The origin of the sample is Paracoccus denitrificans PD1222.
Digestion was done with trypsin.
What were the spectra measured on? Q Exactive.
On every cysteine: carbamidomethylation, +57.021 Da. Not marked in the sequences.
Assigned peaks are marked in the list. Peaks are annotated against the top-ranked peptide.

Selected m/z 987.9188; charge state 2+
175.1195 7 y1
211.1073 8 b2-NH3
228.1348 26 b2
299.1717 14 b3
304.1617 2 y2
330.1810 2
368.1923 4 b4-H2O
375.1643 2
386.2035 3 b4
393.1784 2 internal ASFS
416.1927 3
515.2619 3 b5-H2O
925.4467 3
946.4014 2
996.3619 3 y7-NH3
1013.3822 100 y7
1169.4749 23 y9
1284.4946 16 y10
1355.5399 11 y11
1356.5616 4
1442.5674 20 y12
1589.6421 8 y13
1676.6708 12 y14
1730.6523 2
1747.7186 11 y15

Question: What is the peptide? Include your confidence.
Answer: VQASFSADGVPYCCEER
Estimated probability: 99%

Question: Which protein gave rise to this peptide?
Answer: Transcriptional regulator, GntR family (Pden_2105, A1B3V3), residues 143 to 159.